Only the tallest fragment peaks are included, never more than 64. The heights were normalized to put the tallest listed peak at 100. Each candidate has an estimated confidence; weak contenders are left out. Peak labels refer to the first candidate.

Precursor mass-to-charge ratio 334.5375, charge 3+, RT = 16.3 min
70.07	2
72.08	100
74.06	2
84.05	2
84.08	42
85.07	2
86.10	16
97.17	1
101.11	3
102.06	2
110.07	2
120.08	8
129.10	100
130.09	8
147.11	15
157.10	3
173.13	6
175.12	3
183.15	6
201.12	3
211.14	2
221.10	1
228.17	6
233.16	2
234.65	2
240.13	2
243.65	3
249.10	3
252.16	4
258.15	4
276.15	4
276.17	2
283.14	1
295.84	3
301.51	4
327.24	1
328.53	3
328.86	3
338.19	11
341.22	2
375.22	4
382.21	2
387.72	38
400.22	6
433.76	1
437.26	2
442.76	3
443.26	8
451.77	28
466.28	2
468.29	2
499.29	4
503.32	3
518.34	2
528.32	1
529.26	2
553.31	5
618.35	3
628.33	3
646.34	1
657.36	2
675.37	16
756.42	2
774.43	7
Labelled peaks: 72.08: imm. V; 74.06: y1^2; 84.05: imm. E-H2O; 84.08: imm. K-NH3; 101.11: imm. K; 102.06: imm. E; 129.10: y1-H2O; 130.09: y1-NH3; 147.11: y1; 157.10: internal-VG; 211.14: b2-NH3; 228.17: b2; 243.65: y4-NH3^2; 252.16: y4^2; 258.15: y2-H2O; 276.15: y2; 301.51: y8^3; 327.24: b3; 328.53: prec-H2O^3; 328.86: prec-NH3^3; 338.19: y6^2; 375.22: y3; 387.72: y7^2; 400.22: internal-KVGD; 442.76: y8-H2O^2; 443.26: y8-NH3^2; 451.77: y8^2; 499.29: b5; 503.32: y4; 618.35: y5; 657.36: y6-H2O; 675.37: y6; 756.42: y7-H2O; 774.43: y7
Top hit: VKVGDKVEK
Est. probability: 99%
Other candidates: none found
PTMs: none | Chemical formula: C44H80N12O14 | Monoisotopic mass: 1000.5917 Da | Mass error: -1.0 ppm | Neutral mass: 1000.591 Da

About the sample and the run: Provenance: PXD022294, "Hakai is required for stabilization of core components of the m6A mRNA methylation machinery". The origin of the sample is Drosophila melanogaster. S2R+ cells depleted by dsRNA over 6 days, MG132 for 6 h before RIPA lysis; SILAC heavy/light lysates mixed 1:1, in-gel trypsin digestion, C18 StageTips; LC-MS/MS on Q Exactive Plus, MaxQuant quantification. Sample details: strain: S2R+; material: cells; genotype: control knockdown (lacZ dsRNA). The peptides result from digestion with trypsin. Which instrument and fragmentation? Q Exactive Plus and HCD.